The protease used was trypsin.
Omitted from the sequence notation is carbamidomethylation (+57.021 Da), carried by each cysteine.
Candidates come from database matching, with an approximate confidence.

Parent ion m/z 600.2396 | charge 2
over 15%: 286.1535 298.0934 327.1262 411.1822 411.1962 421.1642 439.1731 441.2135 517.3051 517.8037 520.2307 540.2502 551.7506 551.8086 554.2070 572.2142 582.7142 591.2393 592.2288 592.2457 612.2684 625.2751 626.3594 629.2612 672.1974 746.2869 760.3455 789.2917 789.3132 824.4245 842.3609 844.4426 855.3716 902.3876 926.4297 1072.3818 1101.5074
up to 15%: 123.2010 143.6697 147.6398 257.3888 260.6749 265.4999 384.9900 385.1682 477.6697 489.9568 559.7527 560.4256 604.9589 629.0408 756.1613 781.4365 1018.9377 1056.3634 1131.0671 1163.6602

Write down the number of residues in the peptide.
The peptide has 9 residues.

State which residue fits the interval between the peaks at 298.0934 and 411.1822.
The gap is 113.0888, which matches leucine or isoleucine (L/I), residue mass 113.0841.

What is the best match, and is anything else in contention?
CHLCPY[Phospho]AAK
Chance of being right: 98%
Alternatives: none

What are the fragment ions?
b2 (298.09), b3 (411.18), y8^2+ (520.23), precursor-H2O^2+ (591.24), y5 (629.26), y6 (789.29), y7 (902.39)

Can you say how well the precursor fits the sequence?
Error in ppm: -1.5 (calculated m/z 600.2405).

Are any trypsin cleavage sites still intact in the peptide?
None present.

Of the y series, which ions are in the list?
y5, y6, y7 and y8.